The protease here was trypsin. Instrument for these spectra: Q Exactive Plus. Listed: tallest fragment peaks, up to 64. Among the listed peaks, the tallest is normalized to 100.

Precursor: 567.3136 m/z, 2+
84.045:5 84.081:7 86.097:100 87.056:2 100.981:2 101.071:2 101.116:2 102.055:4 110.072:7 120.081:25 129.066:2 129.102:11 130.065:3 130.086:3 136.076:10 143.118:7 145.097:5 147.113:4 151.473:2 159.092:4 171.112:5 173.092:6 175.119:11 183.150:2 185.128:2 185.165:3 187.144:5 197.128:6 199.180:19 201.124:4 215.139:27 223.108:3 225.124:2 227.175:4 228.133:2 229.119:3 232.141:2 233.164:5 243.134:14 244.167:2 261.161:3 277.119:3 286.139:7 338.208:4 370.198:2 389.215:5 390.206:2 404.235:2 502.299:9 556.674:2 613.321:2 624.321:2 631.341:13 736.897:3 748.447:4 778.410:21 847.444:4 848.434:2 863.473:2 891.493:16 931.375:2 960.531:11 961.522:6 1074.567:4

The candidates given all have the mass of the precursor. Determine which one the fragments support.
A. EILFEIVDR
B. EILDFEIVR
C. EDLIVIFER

A.

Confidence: 0.99
Peak assignments: 175.119 y1, 389.215 y3, 502.299 y4, 631.341 y5, 778.410 y6, 891.493 y7, 243.134 b2, 225.124 b2-H2O, 338.208 b3-H2O, 102.055 a1, 215.139 a2, 233.164 internal LF-CO, 261.161 internal LF, 277.119 internal FE, 390.206 internal LFE, 84.045 E-H2O immonium, 86.097 L/I immonium, 120.081 F immonium
Likely also present: IIGIDINPDKFQLGR/3 at m/z 566.99, with 227.175 b2, 232.141 y2, 748.447 y6, 863.473 y7, 960.531 y8, 1074.567 y9